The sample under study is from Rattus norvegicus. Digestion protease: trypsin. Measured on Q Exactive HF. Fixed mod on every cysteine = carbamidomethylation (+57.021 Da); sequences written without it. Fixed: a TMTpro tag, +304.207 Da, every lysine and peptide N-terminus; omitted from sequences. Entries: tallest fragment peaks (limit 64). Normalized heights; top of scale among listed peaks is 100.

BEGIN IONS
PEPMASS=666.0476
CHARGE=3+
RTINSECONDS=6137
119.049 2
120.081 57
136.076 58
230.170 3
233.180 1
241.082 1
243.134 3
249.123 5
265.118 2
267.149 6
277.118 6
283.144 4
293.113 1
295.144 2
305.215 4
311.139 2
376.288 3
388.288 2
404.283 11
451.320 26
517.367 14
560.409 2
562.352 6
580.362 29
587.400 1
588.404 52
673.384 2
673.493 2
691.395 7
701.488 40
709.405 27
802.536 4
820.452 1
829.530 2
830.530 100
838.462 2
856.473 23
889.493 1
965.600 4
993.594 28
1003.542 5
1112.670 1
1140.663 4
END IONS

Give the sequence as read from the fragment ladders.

Precursor: m/z 666.0476; charge: 3+; neutral mass: 1995.121 Da.

From the C-terminus, the y series, with water plus one proton (19.018) as its origin:
y1 451.320: +432.302 = K(+304.21)
y2 580.362: +129.042 = E
y3 709.405: +129.043 = E
y4 856.473: +147.068 = F
y5 1003.542: +147.069 = F
What remains between the final y ion and the whole peptide (MH+)? 992.59 = a gap of unknown composition

Here is the b series, read from the N-terminus and starting from a proton (1.007):
b1 404.283: +403.276 = V with the terminal +304.21
b2 517.367: +113.084 = L/I
b3 588.404: +71.037 = A
b4 701.488: +113.084 = L/I
b5 830.530: +129.042 = E
b6 993.594: +163.064 = Y
b7 1140.663: +147.069 = F

Calculated mass 1995.121 Da; matched peptide VLAIEYFFEEK. These steps cannot tell L from I.

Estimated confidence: 99%
Annotation:
- imm F, 120.08
- imm Y, 136.08
- int. IE, 243.13
- int. FE-CO, 249.12
- int. EY-CO, 265.12
- int. FF-CO, 267.15
- int. FE, 277.12
- int. YF-CO, 283.14
- int. EY, 293.11
- int. FF, 295.14
- intact tag, 305.22
- int. YF, 311.14
- a1, 376.29
- b1, 404.28
- y1, 451.32
- b2, 517.37
- a3, 560.41
- y2-H2O, 562.35
- y2, 580.36
- b3, 588.40
- a4, 673.49
- y3-H2O, 691.40
- b4, 701.49
- y3, 709.41
- a5, 802.54
- b5, 830.53
- y4-H2O, 838.46
- y4, 856.47
- a6, 965.60
- b6, 993.59
- y5, 1003.54
- a7, 1112.67
- b7, 1140.66